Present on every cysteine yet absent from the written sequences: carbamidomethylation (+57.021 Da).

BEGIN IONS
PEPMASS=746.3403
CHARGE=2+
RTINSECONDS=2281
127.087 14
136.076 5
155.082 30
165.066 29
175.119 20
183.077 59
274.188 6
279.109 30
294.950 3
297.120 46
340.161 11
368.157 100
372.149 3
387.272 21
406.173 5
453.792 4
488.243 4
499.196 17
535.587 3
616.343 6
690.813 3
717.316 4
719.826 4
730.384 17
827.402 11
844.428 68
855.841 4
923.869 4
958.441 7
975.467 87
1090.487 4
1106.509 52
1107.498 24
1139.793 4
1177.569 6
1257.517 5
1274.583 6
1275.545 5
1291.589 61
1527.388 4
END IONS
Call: (+42.01)-ASNAMMNNNDLVR, 99%
PTMs: acetylation on the N-terminus
Molecular formula: C58H98N20O22S2
Cleavages seen: 9 of 12
Protein match: Tropomodulin-1 (TMOD1, P28289)
Neutral mass: 1490.666 Da
What each peak is: [(175.119, "y1"), (183.077, "b2-H2O"), (274.188, "y2"), (297.120, "b3-H2O"), (368.157, "b4-H2O"), (387.272, "y3"), (488.243, "y8^2"), (499.196, "b5-H2O"), (616.343, "y5"), (730.384, "y6"), (827.402, "y7-NH3"), (844.428, "y7"), (958.441, "y8-NH3"), (975.467, "y8"), (1106.509, "y9"), (1291.589, "y11")]

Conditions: Organism: Homo sapiens. Digestion: trypsin. MS2 fragmentation method: HCD.